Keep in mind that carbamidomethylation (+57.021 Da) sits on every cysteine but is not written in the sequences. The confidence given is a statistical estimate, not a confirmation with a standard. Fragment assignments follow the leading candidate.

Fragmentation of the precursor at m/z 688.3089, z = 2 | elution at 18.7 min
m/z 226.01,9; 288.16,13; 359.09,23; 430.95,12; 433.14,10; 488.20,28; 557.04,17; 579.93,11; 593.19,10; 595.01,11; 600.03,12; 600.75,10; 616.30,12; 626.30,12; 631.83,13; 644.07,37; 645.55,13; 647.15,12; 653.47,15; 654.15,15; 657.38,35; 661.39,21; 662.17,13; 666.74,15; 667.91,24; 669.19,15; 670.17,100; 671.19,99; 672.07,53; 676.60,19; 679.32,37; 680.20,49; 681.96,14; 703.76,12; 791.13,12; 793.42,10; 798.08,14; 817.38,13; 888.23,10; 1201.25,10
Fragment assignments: [(359.09, "y3 +AIR"), (488.20, "y4 +E"), (616.30, "y5 +Q"), (817.38, "y7 +NS"), (888.23, "b8"), (1201.25, "b11 +EAI"), (288.16, "y2 or a3"), (679.32, "p-18^2"), (680.20, "p-17^2")]
Candidates, best first:
- GEENENSQEAIR [secure]
Mods: none
Molecular formula: C53H86N18O25
Precursor mass error: +1.5 ppm
Intensity explained: 22%
Bonds covered: 5 of 11
Neutral mass: 1374.603 Da
Residues the ladder does not order: G1-E5, N6-S7, A10-I11

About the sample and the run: Enzyme: trypsin. Precursors were fragmented using CID. Fragment m/z values are accurate only to about 0.5.